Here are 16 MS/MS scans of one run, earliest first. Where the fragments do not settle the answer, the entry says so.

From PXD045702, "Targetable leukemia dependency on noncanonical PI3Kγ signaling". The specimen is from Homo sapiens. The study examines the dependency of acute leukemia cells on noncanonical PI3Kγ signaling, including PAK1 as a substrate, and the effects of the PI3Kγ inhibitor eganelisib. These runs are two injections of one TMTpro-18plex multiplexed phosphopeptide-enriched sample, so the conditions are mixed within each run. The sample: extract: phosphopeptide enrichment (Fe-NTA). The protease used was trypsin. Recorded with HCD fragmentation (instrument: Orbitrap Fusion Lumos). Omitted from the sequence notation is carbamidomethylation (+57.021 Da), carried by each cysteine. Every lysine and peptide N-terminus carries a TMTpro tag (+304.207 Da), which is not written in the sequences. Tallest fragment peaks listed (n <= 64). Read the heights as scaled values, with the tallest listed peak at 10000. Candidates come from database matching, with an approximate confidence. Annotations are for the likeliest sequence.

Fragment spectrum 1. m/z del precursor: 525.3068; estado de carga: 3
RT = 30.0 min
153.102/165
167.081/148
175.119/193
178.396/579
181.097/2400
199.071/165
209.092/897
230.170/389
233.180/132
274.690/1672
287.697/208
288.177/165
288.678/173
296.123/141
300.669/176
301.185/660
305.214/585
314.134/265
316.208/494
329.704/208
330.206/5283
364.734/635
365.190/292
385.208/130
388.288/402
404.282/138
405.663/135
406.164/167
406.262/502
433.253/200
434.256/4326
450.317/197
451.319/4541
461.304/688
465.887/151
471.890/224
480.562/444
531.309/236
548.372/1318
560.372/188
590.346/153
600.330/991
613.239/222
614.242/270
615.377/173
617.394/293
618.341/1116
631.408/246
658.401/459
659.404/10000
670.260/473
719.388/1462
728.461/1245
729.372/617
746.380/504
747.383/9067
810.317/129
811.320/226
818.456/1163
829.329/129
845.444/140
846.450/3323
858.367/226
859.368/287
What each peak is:
ion	m/z
y1 +K	451.319
y2 +P	548.372
y2++	274.690
y3 +T[-18.0106]	631.408
y3++	316.208
y4 +P	728.461
y4++	364.734
b1 +E	434.256
b2 +P	531.309
b3 +S	618.341
b4 +E	747.383
b5 +V	846.450
b3-H2O	600.330
b4-H2O	729.372
a1	406.262
a3	590.346
a4	719.388
a5	818.456
PT[-18.0106]-CO internal	153.102
PT[-18.0106] internal	181.097
PSE-H2O internal	296.123
PSE internal	314.134
intact tag	305.214
Peptide call: EPSEVPT[-18.0106]PK
Est. probability: 90%
Share of listed intensity explained: 58%
Order not fixed by the main ion series: none

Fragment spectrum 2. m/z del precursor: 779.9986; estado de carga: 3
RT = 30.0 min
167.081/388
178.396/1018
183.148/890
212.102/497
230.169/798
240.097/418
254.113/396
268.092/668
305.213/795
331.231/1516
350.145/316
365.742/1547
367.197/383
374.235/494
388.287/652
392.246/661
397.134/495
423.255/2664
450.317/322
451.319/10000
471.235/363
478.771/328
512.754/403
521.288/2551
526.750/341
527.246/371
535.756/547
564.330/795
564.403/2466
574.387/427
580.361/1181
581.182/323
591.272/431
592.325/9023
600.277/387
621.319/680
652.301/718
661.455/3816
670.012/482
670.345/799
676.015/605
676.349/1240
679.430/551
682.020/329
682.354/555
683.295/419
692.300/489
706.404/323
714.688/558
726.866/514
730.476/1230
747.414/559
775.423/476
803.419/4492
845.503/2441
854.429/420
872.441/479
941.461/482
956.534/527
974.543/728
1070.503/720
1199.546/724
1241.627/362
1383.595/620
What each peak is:
ion	m/z
y1 +K	451.319
y2 +I	564.403
y3 +P	661.455
y3++	331.231
b1 +S	392.246
b2 +E	521.288
b3 +A	592.325
b5 +PN	803.419
y4-H3PO4	730.476
y4-H3PO4++	365.742
y5-H3PO4	845.503
y5-H3PO4++	423.255
y6-H3PO4	974.543
b6-H3PO4	872.441
a3	564.330
a5	775.423
PN internal	212.102
intact tag	305.213
Peptide call: SEAPNS[+79.9663]S[+79.9663]EEDS[+79.9663]PIK
Est. probability: 95%
Share of listed intensity explained: 65%
Order not fixed by the main ion series: P4-N5, S6-S11

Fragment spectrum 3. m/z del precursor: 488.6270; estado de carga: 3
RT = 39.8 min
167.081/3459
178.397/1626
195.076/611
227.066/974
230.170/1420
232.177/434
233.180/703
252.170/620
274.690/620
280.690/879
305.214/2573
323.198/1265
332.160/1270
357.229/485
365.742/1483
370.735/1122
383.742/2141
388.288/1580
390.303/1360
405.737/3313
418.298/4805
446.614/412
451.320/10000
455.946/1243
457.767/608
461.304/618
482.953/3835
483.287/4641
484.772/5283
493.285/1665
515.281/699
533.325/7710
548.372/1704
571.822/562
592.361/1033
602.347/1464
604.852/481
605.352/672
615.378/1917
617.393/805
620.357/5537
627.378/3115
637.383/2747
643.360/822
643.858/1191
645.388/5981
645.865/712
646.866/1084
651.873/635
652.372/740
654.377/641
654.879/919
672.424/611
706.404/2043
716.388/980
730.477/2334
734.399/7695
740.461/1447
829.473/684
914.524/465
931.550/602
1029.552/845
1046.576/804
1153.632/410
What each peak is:
ion	m/z
y1 +K	451.320
y2 +P	548.372
y2++	274.690
y3 +S[-18.0106]	617.393
y4 +I	730.477
y4++	365.742
y6 +SN	931.550
y7 +D	1046.576
b1 +I	418.298
b2 +D	533.325
b3 +S	620.357
b4 +N	734.399
y4-NH3++	357.229
y6-NH3	914.524
y6-NH3++	457.767
y7-NH3	1029.552
y7-NH3++	515.281
b3-H2O	602.347
b4-H2O	716.388
b5-H2O	829.473
a1	390.303
a3	592.361
a4	706.404
parent-NH3+++	482.953
S[-18.0106]P internal	167.081
intact tag	305.214
parent-NH3+++ iso1	483.287
Peptide call: IDSNIS[-18.0106]PK
Est. probability: 80%

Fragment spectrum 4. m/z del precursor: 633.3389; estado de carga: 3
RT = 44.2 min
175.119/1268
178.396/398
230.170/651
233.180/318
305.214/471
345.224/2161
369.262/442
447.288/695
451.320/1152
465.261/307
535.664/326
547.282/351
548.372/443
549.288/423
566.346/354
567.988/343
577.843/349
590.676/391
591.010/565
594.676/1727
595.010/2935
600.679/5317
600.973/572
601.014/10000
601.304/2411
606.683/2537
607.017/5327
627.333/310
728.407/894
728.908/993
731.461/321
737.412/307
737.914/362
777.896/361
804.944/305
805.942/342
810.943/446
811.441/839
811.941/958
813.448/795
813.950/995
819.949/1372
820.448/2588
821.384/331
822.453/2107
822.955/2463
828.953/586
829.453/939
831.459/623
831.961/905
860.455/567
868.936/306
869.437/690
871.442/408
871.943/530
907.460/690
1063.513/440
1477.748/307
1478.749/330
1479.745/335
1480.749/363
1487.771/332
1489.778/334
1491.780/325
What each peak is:
ion	m/z
y1 +R	175.119
y3 +VA	345.224
y5 +SD	547.282
y8 +FNV	907.460
b1++ +K	369.262
y10-H3PO4	1063.513
b3-H3PO4++	447.288
b5-H3PO4++	577.843
b8-H3PO4++	728.407
parent-H3PO4+++	600.679
parent-H2O+++	627.333
intact tag	305.214
parent-H3PO4+++ iso1	601.014
b8-H3PO4++ iso1	728.908
Peptide call: KSS[+79.9663]FNVSDVAR
Est. probability: 70%
Runners-up: KS[+79.9663]SFNVSDVAR, 15%
The peaks do not settle the modification site.

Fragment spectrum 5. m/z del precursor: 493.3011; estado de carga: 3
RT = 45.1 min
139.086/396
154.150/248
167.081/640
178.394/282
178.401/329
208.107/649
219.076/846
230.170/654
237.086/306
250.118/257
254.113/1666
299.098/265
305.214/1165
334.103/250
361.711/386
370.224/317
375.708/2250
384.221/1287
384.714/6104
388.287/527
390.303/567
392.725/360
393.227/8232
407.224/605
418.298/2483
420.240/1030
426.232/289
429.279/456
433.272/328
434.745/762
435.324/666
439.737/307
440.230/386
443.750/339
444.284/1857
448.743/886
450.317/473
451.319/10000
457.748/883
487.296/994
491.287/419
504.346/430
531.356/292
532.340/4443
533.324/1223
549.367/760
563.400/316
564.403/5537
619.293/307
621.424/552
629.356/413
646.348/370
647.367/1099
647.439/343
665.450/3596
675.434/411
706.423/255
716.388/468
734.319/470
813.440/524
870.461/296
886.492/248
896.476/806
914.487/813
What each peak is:
ion	m/z
y1 +K	451.319
y2 +L	564.403
y3 +T	665.450
b1 +L	418.298
b2 +N	532.340
b3 +D	647.367
b4 +S[-18.0106]	716.388
b5 +P	813.440
b6 +T	914.487
y3-H2O	647.439
b3-H2O	629.356
b6-H2O	896.476
a1	390.303
a2	504.346
a6	886.492
parent-H2O+++	487.296
S[-18.0106]P-CO internal	139.086
S[-18.0106]P internal	167.081
NDS[-18.0106] internal	299.098
intact tag	305.214
Peptide call: LNDS[-18.0106]PTLK
Est. probability: 85%
Share of listed intensity explained: 47%
Order not fixed by the main ion series: none

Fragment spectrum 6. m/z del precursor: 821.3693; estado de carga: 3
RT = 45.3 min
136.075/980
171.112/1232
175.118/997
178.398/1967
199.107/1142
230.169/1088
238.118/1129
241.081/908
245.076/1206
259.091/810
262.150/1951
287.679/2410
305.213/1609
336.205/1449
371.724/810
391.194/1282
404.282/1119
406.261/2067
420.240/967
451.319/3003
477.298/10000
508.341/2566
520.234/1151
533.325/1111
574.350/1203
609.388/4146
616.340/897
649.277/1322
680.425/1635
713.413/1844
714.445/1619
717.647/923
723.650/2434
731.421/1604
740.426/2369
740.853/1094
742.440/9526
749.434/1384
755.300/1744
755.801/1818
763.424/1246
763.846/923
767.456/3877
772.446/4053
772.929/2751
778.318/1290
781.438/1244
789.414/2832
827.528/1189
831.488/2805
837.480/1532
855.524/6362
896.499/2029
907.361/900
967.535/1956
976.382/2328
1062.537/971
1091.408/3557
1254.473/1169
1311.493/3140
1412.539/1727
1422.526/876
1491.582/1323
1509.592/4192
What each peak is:
ion	m/z
y1 +R	175.118
y2 +S	262.150
y3 +E	391.194
y4 +E	520.234
y5 +E	649.277
y6 +E	778.318
y7 +E	907.361
b1 +T	406.261
b2 +A	477.298
b3 +P	574.350
b5 +PA	742.440
b6 +L	855.524
y8-H3PO4	976.382
y9-H3PO4	1091.408
y10-H3PO4	1254.473
y11-H3PO4	1311.493
y12-H3PO4	1412.539
y13-H3PO4	1509.592
y13-H3PO4++	755.300
a5	714.445
a6	827.528
PT-CO internal	171.112
PT internal	199.107
EE-H2O internal	241.081
EE internal	259.091
Y immonium	136.075
intact tag	305.213
y13-H3PO4++ iso1	755.801
Peptide call: TAPPALPTGYDS[+79.9663]EEEEESR
Est. probability: 99%
Share of listed intensity explained: 51%
Order not fixed by the main ion series: P4-A5, P7-S12

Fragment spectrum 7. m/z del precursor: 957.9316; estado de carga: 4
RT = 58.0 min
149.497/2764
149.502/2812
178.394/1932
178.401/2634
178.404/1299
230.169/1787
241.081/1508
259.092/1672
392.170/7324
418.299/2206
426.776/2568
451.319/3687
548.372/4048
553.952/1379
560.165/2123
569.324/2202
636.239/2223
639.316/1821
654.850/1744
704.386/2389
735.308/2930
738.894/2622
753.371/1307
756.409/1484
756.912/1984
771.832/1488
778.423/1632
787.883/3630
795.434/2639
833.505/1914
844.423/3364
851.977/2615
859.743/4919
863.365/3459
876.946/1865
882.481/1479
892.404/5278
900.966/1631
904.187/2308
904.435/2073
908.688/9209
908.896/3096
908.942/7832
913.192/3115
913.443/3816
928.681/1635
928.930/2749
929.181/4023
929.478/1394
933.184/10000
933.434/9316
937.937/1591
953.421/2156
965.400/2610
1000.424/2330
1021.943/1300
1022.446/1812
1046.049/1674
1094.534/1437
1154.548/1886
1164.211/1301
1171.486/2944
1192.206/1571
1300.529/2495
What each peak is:
ion	m/z
y3 +GCR	392.170
y5 +ED	636.239
y6 +V	735.308
y7 +Q	863.365
y8 +H	1000.424
y10 +GN	1171.486
y11 +E	1300.529
y13++ +IE	771.832
y17++	965.400
y18++ +L	1021.943
b2++ +KD	426.776
b5++ +S[+79.9663]EE	639.316
b7++ +EV	753.371
b6-H3PO4++	654.850
b7-H3PO4++	704.386
b8-H3PO4++	787.883
b9-H3PO4++	844.423
b10-H3PO4++	900.966
b11-H3PO4++	929.478
b14-H3PO4++	1094.534
parent-H3PO4++++	933.184
parent-NH3++++	953.421
parent-H3PO4++++ iso1	933.434
y18++ iso1	1022.446
Peptide call: KDS[+79.9663]EEEVS[+79.9663]LLGSQDIEEGNHQVEDGCR picked at isotope +1
Est. probability: 99%
Share of listed intensity explained: 40%
Order not fixed by the main ion series: K1-D2, S3-E5, E6-V7, S8-L9, G11-D14, I15-E16, G18-N19, E23-D24, G25-R27

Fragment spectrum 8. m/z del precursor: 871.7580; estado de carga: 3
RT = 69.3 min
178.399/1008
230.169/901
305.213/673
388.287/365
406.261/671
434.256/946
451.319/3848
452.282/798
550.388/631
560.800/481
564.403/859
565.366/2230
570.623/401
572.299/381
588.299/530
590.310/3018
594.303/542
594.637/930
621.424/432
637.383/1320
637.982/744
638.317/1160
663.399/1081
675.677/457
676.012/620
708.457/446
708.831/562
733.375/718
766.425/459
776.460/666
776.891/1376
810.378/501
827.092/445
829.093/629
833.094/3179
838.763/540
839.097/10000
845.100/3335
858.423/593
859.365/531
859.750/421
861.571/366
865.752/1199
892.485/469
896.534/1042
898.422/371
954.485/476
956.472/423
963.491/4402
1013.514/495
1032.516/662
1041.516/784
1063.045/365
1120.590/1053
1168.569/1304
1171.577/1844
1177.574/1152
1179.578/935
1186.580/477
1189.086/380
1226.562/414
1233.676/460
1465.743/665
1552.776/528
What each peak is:
ion	m/z
y1 +K	451.319
y3 +GE	637.383
y4 +E	766.425
b1 +F	452.282
b2 +L	565.366
b4 +PN	776.460
b7 +SQE	1120.590
b8 +L	1233.676
parent-H3PO4+++	839.097
parent-H2O+++	865.752
intact tag	305.213
Peptide call: FLPNSQELGN[+0.9840]T[+79.9663]SSSEGEK
Est. probability: 60%
Runners-up: FLPNSQELGNTS[+79.9663]SSEGEK picked at isotope +1, 5%; FLPNSQELGNTSS[+79.9663]SEGEK picked at isotope +1, 5%; FLPNSQELGNTSSS[+79.9663]EGEK picked at isotope +1, 5%

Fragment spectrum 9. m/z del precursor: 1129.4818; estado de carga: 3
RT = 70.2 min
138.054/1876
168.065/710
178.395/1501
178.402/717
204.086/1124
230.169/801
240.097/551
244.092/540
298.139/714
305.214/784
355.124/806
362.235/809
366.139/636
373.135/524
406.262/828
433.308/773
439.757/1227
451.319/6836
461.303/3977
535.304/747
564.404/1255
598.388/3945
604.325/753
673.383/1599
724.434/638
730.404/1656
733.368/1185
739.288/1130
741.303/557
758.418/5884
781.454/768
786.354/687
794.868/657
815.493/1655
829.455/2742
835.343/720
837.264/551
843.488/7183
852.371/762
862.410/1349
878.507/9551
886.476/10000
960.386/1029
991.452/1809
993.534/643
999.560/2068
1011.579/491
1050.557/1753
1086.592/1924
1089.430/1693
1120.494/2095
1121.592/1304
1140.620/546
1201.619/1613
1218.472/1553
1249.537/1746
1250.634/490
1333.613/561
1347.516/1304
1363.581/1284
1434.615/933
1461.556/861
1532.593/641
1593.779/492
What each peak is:
ion	m/z
y1 +K	451.319
y2 +F	598.388
y3 +C	758.418
y4 +A	829.455
y5 +G	886.476
y6 +L	999.560
y7 +S	1086.592
y8 +D	1201.619
b1 +T	406.262
b2 +E	535.304
b5 +S[+79.9663]EE	960.386
b6 +E	1089.430
b7 +E	1218.472
b8 +E	1347.516
b9 +N	1461.556
b10 +A	1532.593
y1-H2O	433.308
b3-H3PO4	604.325
b4-H3PO4	733.368
b5-H3PO4	862.410
b6-H3PO4	991.452
b7-H3PO4	1120.494
b8-H3PO4	1249.537
b9-H3PO4	1363.581
b10-H3PO4	1434.615
EN internal	244.092
EEN-H2O internal	355.124
EEN internal	373.135
intact tag	305.214
Peptide call: TES[+79.9663]EEEEENAS[+79.9663]LDEQDSLGACFK picked at isotope +1
Est. probability: 99%
Share of listed intensity explained: 54%
Order not fixed by the main ion series: S3-E5, S11-Q15

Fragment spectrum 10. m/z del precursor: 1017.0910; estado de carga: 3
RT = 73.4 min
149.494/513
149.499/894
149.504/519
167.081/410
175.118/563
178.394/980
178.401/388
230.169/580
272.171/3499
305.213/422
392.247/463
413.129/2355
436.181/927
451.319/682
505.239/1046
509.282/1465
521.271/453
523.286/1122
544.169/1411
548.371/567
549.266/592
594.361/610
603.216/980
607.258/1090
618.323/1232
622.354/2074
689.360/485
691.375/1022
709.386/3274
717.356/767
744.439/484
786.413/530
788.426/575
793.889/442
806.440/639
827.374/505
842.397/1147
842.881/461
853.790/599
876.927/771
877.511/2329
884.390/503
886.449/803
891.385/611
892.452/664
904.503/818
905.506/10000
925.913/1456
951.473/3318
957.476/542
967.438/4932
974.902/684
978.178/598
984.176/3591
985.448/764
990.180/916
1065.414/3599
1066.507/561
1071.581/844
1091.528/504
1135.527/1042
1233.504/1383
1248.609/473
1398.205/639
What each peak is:
ion	m/z
y1 +R	175.118
y2 +P	272.171
y5 +PAS[+79.9663]	607.258
y9	1065.414
b1 +S	392.247
b2 +M	523.286
b3 +V	622.354
b4 +S	709.386
b5 +P	806.440
b6 +V	905.506
y5-H3PO4	509.282
y9-H3PO4	967.438
y10-H3PO4	1066.507
y11-H3PO4	1233.504
b4-H2O	691.375
b5-H2O	788.426
b8-H3PO4	1071.581
b9-H2O	1248.609
a3	594.361
a6	877.511
intact tag	305.213
Peptide call: SMVSPVPS[+79.9663]PT[+79.9663]GTIS[+79.9663]VPNSCPAS[+79.9663]PR
Est. probability: 50%
Runners-up: SMVSPVPS[+79.9663]PTGT[+79.9663]IS[+79.9663]VPNSCPAS[+79.9663]PR, 45%
The peaks do not settle the modification site.

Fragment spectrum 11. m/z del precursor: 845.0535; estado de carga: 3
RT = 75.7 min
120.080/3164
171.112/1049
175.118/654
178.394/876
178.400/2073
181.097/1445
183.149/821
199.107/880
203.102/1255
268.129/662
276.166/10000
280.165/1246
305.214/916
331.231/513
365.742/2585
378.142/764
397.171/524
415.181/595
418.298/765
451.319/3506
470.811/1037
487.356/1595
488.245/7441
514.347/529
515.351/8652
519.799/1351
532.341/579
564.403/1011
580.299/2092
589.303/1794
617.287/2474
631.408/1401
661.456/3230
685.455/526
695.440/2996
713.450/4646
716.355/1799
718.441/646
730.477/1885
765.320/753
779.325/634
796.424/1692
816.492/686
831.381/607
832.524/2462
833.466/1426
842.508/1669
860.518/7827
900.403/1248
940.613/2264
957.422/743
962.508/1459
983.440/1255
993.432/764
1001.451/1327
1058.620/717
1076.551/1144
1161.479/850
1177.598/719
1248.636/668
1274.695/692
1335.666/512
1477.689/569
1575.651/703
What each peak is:
ion	m/z
y1 +R	175.118
y2 +T	276.166
y4 +PD	488.245
y5 +E	617.287
y6 +V	716.355
y7 +D	831.381
b2 +PL	515.351
b4 +PT	713.450
b5 +F	860.518
b7 +PT	1058.620
b9 +SE	1274.695
y8-H3PO4	900.403
y9-H3PO4	1001.451
y10-H3PO4	1161.479
y14-H3PO4	1575.651
b4-H2O	695.440
b5-H2O	842.508
a2	487.356
a4	685.455
a5	832.524
PT-CO internal	171.112
PT-H2O internal	181.097
PT internal	199.107
PTSE internal	415.181
F immonium	120.080
intact tag	305.214
Peptide call: PLPTFPTSECTS[+79.9663]DVEPDTR
Est. probability: 95%
Share of listed intensity explained: 59%
Order not fixed by the main ion series: P1-L2, P3-T4, P6-T7, S8-E9, C10-S12, P16-D17

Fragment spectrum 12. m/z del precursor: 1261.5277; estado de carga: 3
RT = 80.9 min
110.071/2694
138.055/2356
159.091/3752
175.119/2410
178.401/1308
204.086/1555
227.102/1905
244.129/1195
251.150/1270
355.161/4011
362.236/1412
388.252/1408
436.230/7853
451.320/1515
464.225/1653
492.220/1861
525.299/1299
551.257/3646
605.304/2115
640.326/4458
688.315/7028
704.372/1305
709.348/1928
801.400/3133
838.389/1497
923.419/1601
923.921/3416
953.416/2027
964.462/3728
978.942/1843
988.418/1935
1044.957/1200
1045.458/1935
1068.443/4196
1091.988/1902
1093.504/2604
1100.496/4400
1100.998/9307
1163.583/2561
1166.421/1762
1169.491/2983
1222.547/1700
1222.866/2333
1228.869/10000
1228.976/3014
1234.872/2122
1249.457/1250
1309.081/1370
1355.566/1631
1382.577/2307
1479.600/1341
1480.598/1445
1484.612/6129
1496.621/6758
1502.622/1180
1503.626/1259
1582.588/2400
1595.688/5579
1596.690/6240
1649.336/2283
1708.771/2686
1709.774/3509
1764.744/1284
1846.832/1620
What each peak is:
ion	m/z
y1 +R	175.119
y3 +FN	436.230
y4 +D	551.257
y5 +H	688.315
y6 +I	801.400
y7 +Y	964.462
y8 +E	1093.504
y9 +E	1222.547
y10 +C	1382.577
y11 +N	1496.621
y12 +V	1595.688
y13 +L	1708.771
y14++ +H	923.419
y17++ +PEQ	1100.496
b1 +G	362.236
b2 +Y	525.299
b3 +D	640.326
b7	1166.421
b10 +TWE	1582.588
y11-NH3	1479.600
y15-NH3++	978.942
y17-NH3++	1091.988
b4-H3PO4	709.348
b5-H3PO4	838.389
b6-H3PO4	953.416
b7-H3PO4	1068.443
b8-H3PO4	1169.491
b8-H2O	1249.457
b9-H3PO4	1355.566
b10-H3PO4	1484.612
b14-H3PO4++	988.418
b15-H3PO4++	1044.957
EP internal	227.102
HL internal	251.150
PEQ internal	355.161
PEQH internal	492.220
PEQHL internal	605.304
PEQHLV internal	704.372
H immonium	110.071
W immonium	159.091
y14++ iso1	923.921
b15-H3PO4++ iso1	1045.458
y17++ iso1	1100.998
y11-NH3 iso1	1480.598
y12 iso1	1596.690
y13 iso1	1709.774
Peptide call: GYDS[+79.9663]EDDTWEPEQHLVNCEEYIHDFNR picked at isotope +1
Est. probability: 99%
Share of listed intensity explained: 78%
Order not fixed by the main ion series: S4-D7, T8-E10, P11-Q13, F25-N26

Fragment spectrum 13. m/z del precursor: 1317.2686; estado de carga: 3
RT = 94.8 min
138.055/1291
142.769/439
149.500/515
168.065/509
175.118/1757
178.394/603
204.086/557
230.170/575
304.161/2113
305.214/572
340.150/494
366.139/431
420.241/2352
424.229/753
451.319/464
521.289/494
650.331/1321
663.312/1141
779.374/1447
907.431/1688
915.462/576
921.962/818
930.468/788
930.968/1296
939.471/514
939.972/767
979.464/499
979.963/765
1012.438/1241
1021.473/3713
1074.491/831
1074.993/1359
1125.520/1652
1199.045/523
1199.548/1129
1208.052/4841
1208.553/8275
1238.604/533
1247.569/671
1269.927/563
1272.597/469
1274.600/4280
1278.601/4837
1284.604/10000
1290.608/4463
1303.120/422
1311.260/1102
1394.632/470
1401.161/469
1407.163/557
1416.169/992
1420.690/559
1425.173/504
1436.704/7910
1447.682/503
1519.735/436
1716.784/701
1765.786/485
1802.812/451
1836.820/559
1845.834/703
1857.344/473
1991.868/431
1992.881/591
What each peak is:
ion	m/z
y1 +R	175.118
y2 +E	304.161
y5 +VME	663.312
y8 +GYE	1012.438
y9 +L	1125.520
y10 +I	1238.604
y12 +PT	1436.704
y16++	979.464
b1 +D	420.241
b2 +T	521.289
b3 +E	650.331
b4 +E	779.374
b5 +Q	907.431
b6 +N	1021.473
b8 +PE	1247.569
b10 +TV	1447.682
b14	1991.868
b15++ +R	1074.491
y13-H3PO4	1519.735
y16-H3PO4++	930.468
b18-H3PO4++	1208.052
parent-NH3+++	1311.260
intact tag	305.214
y16-H3PO4++ iso1	930.968
y16++ iso1	979.963
b15++ iso1	1074.993
b18-H3PO4++ iso1	1208.553
b14 iso1	1992.881
Peptide call: DTEEQNPETVNWEDRPST[+79.9663]PTILGYEVMEER picked at isotope +1
Est. probability: 90%
Share of listed intensity explained: 54%
Order not fixed by the main ion series: P7-E8, T9-V10, N11-D14, P16-T18, P19-T20, G23-E25, V26-E28

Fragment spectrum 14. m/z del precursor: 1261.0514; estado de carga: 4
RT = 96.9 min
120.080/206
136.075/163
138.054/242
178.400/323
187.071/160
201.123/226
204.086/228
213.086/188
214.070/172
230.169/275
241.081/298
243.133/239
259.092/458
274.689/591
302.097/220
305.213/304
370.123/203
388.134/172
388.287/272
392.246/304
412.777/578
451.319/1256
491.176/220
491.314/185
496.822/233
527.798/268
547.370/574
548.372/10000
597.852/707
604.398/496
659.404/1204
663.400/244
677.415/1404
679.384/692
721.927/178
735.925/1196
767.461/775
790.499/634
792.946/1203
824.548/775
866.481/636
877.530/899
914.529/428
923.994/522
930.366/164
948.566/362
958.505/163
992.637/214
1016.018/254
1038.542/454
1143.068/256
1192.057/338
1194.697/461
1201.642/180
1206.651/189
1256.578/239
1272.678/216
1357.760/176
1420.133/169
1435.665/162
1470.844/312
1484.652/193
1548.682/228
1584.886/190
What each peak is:
ion	m/z
y1 +K	451.319
y2 +P	548.372
y2++	274.689
y3 +E	677.415
y4 +L	790.499
y5 +S	877.530
y6 +A	948.566
y8 +EE	1206.651
b1 +S	392.246
b2 +K	824.548
b2++	412.777
b4 +PA	992.637
b4++	496.822
b6 +SD	1194.697
b6++	597.852
b7 +Y	1357.760
b7++	679.384
b8 +L	1470.844
b8++	735.925
b9 +N	1584.886
b9++	792.946
b10++ +F	866.481
b11++ +D	923.994
y3-H2O	659.404
b12-H3PO4++	958.505
b13-H3PO4++	1016.018
b16-H3PO4++	1192.057
b17-H3PO4++	1256.578
EG internal	187.071
SL internal	201.123
EE-H2O internal	241.081
LE internal	243.133
EE internal	259.092
GED internal	302.097
EEE-H2O internal	370.123
EEE internal	388.134
F immonium	120.080
Y immonium	136.075
intact tag	305.213
Peptide call: SKPASDYLNFDS[+79.9663]DS[+79.9663]GQES[+79.9663]EEEGAGEDLEEEASLEPK
Est. probability: 98%
Share of listed intensity explained: 80%
Order not fixed by the main ion series: P3-A4, S5-D6, S12-E28

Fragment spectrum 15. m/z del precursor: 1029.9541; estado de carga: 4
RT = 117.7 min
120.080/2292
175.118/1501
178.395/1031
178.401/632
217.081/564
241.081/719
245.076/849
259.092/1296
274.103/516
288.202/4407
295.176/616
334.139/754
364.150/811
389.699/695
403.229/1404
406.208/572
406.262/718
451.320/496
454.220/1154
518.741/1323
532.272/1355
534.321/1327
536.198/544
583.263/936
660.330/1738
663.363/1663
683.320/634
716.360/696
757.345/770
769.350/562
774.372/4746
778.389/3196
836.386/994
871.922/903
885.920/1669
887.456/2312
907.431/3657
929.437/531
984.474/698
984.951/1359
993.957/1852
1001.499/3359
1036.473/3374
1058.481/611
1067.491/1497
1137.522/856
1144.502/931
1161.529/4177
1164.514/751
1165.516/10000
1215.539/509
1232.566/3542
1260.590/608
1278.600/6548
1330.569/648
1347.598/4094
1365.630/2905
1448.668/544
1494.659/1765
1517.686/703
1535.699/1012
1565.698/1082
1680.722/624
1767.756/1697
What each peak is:
ion	m/z
y1 +R	175.118
y2 +L	288.202
y3 +D	403.229
y4 +E	532.272
y5 +Q	660.330
y6 +N	774.372
y7 +L	887.456
y8 +N	1001.499
y9 +C	1161.529
y10 +A	1232.566
y11 +D	1347.598
y12 +F	1494.659
y13 +A	1565.698
y14 +D	1680.722
y15 +S	1767.756
b1 +T	406.262
b2 +Q	534.321
b3 +E	663.363
b4 +D	778.389
b5 +E	907.431
b6 +E	1036.473
b7 +E	1165.516
b8 +I	1278.600
b9 +S	1365.630
y6-NH3	757.345
y8-NH3	984.474
y9-NH3	1144.502
y10-NH3	1215.539
y11-NH3	1330.569
b8-H2O	1260.590
b10-H2O	1448.668
b11-H3PO4	1535.699
a7	1137.522
SE internal	217.081
EE-H2O internal	241.081
ED internal	245.076
EE internal	259.092
SDA internal	274.103
DAF internal	334.139
SEF internal	364.150
F immonium	120.080
Peptide call: TQEDEEEISTS[+79.9663]PGVSEFVSDAFDACNLNQEDLR picked at isotope +1
Est. probability: 70%
Runners-up: TQEDEEEISTSPGVS[+79.9663]EFVSDAFDACNLNQEDLR picked at isotope +1, 20%; TQEDEEEIST[+79.9663]SPGVSEFVSDAFDACNLNQEDLR picked at isotope +1, 5%
The peaks do not settle the modification site.

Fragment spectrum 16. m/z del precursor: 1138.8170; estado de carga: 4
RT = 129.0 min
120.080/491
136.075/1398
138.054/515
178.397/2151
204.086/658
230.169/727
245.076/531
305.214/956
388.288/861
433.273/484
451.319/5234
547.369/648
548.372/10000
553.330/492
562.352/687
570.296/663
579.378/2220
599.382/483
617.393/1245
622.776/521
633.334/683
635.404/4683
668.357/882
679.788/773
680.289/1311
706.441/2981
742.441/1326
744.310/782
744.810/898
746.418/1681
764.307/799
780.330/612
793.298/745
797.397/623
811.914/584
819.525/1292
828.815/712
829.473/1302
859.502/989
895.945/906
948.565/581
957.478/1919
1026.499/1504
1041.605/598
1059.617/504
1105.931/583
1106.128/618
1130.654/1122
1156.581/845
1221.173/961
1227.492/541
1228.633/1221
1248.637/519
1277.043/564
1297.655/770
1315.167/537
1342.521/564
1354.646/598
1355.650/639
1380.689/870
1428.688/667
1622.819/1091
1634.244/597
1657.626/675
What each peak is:
ion	m/z
y1 +K	451.319
y2 +P	548.372
y3 +S	635.404
y4 +A	706.441
y5 +L	819.525
y6 +E	948.565
y17++	1221.173
b1 +Q	433.273
b5	957.478
b8 +SLA	1228.633
y3-H2O	617.393
b3-H3PO4	633.334
b4-H3PO4	746.418
b5-H3PO4	859.502
b6-H2O	1026.499
b7-H3PO4	1059.617
b8-H3PO4	1130.654
b9-H2O	1297.655
b10-H2O	1428.688
b19-H3PO4++	1315.167
b19-NH3++	1355.650
F immonium	120.080
intact tag	305.214
Peptide call: QMS[+79.9663]IISLASMNSDCSTPSKPTSESFDLELASPK picked at isotope +1
Est. probability: 80%
Runners-up: QMS[+79.9663]IISLASMN[+0.9840]SDCSTPSKPTSESFDLELASPK, 5%
Either deamidation, or the instrument picked a heavier isotope.